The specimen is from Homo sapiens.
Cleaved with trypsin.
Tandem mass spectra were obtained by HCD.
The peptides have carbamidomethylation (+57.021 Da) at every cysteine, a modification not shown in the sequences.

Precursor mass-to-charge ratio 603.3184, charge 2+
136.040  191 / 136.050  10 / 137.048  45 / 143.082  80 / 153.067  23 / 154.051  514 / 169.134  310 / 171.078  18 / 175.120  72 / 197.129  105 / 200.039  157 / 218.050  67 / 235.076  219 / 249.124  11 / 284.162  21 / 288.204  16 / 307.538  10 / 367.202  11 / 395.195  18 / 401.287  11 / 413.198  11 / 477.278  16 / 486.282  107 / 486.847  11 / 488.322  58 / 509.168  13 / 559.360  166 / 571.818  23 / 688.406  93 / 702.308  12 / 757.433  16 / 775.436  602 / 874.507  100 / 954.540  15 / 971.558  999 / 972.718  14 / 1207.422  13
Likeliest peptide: SM(ox)PVSEASLIR
Assignment confidence: 0.99
Molecular formula: C50H88N14O18S
Intensity explained: 70%
Bonds covered: 9 of 10
Protein match: Putative Polycomb group protein ASXL2 (ASXL2, Q76L83)
Residues: 411-421
Measured neutral mass: 1204.622 Da
Peak labels: 169.134 internal-PV-CO | 171.078 b2-CH4SO | 175.120 y1 | 197.129 internal-PV | 235.076 b2 | 284.162 internal-PVS | 288.204 y2 | 367.202 b4-CH4SO | 401.287 y3 | 477.278 y9-H2O(2+) | 486.282 y9(2+) | 488.322 y4 | 559.360 y5 | 688.406 y6 | 775.436 y7 | 874.507 y8 | 971.558 y9